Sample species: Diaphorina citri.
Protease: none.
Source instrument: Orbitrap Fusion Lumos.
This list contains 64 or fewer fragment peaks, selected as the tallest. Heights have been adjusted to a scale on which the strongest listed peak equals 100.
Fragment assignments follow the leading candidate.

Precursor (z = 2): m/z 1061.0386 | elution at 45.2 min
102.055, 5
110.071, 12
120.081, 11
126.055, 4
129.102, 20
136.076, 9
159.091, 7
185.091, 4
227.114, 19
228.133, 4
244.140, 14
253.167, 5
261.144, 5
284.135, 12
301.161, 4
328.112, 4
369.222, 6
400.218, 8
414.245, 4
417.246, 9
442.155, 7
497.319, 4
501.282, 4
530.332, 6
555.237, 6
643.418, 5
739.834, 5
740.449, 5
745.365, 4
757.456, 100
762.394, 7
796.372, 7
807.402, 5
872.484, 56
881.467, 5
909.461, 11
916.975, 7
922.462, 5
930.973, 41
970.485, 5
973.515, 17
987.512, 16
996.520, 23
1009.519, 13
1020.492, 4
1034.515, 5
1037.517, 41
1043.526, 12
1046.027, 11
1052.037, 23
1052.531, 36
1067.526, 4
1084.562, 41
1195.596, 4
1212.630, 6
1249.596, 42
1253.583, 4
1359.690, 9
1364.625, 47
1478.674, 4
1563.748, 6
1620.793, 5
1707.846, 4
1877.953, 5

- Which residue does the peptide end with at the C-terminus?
  Residue: glutamate (E).

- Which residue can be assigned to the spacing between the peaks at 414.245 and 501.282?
  A residue mass of 87.032, that of serine (S), matches the observed gap of 87.037.

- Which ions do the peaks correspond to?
  261.144 y2 +LE, 417.246 y3 +R, 530.332 y4 +L, 643.418 y5 +L, 757.456 y6 +N, 872.484 y7 +D, 987.512 y8 +D, 1084.562 y9 +P, 1212.630 y10 +Q, 1359.690 y11 +F, 1620.793 y14 +GGF, 1707.846 y15 +S, 1877.953 y17 +GL, 244.140 b2 +SR, 301.161 b3 +G, 414.245 b4 +L, 501.282 b5 +S, 762.394 b8 +GGF, 909.461 b9 +F, 1037.517 b10 +Q, 1249.596 b12 +PD, 1364.625 b13 +D, 1478.674 b14 +N, 739.834 b14(2+), 796.372 b15(2+) +L, 930.973 b17(2+) +LR, 400.218 y3-NH3, 970.485 y8-NH3, 1067.526 y9-NH3, 1195.596 y10-NH3, 227.114 b2-NH3, 284.135 b3-NH3, 745.365 b8-NH3, 1020.492 b10-NH3, 922.462 b17-NH3(2+), 881.467 a9, 1009.519 a10, 1052.037 prec-H2O(2+), 1052.531 prec-NH3(2+), 228.133 NL internal, 328.112 PDD internal, 442.155 PDDN internal, 497.319 NLLR internal, 555.237 PDDNL internal, 102.055 imm. E, 120.081 imm. F

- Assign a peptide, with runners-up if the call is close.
  * SRGLSGGFFQPDDNLLRLE, almost certain, 99%

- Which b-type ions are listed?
  b2, b3, b4, b5, b8, b9, b10, b12, b13, b14, b15 and b17.

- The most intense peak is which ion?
  m/z 757.456 is labelled y6, which refers to the last 6 residues (NLLRLE), charge 1+.